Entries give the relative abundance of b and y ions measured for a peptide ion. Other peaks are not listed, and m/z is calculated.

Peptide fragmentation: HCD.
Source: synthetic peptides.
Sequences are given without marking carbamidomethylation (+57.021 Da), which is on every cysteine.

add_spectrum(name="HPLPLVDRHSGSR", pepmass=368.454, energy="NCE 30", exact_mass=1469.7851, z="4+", data={175.119: (10, "y1"), 203.606: (1, "y4++"), 223.132: (3, "b4++"), 233.793: (2, "y6+++"), 235.119: (20, "b2"), 262.151: (2, "y2"), 272.135: (3, "y5++"), 305.158: (5, "y8+++"), 319.172: (6, "y3"), 348.203: (57, "b3"), 350.186: (26, "y6++"), 375.204: (13, "y10+++"), 406.204: (9, "y4"), 407.699: (48, "y7++"), 445.249: (18, "y12+++"), 445.256: (18, "b4"), 457.234: (100, "y8++"), 464.772: (1, "b8++"), 513.776: (29, "y9++"), 543.263: (7, "y5"), 558.340: (12, "b5"), 562.302: (52, "y10++"), 618.844: (4, "y11++")})

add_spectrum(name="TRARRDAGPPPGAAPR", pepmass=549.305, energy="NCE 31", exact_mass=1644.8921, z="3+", data={175.119: (18, "y1"), 258.156: (6, "b2"), 321.201: (100, "b5++"), 378.715: (48, "b6++"), 381.716: (7, "y8++"), 414.233: (8, "b7++"), 442.744: (25, "b8++"), 485.294: (7, "b4"), 568.320: (13, "y6"), 581.310: (24, "y12++"), 616.834: (10, "b12++"), 652.353: (9, "b13++"), 665.373: (23, "y7"), 687.871: (55, "b14++"), 694.879: (24, "y14++"), 736.397: (18, "b15++"), 762.426: (20, "y8"), 890.484: (57, "y10"), 1005.511: (43, "y11")})

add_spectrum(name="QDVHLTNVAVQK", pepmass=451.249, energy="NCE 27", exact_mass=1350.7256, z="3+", data={147.113: (87, "y1"), 275.171: (68, "y2"), 374.240: (75, "y3"), 380.222: (19, "y7++"), 445.277: (100, "y4"), 480.220: (28, "b4"), 544.345: (36, "y5"), 612.341: (24, "y11++"), 658.388: (50, "y6"), 759.436: (43, "y7")})

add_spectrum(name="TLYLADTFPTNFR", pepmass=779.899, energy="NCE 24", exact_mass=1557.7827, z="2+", data={175.119: (25, "y1"), 215.139: (79, "b2"), 322.187: (26, "y2"), 378.202: (96, "b3"), 436.230: (8, "y3"), 491.286: (16, "b4"), 562.324: (15, "b5"), 634.331: (55, "y5"), 672.833: (24, "y11++"), 778.398: (14, "b7"), 781.399: (24, "y6"), 882.447: (32, "y7"), 997.474: (83, "y8"), 1068.511: (100, "y9"), 1181.595: (28, "y10"), 1344.658: (11, "y11")})

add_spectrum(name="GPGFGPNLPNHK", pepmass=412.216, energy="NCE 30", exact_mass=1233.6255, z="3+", data={147.113: (40, "y1"), 155.081: (34, "b2"), 212.103: (24, "b3"), 248.137: (16, "y4++"), 284.172: (21, "y2"), 359.171: (14, "b4"), 398.215: (9, "y3"), 410.227: (22, "y7++"), 416.193: (11, "b5"), 438.738: (26, "y8++"), 495.267: (100, "y4"), 512.272: (9, "y9++"), 540.783: (8, "y10++"), 608.352: (22, "y5"), 627.289: (12, "b7"), 722.394: (10, "y6"), 819.447: (12, "y7"), 876.469: (14, "y8")})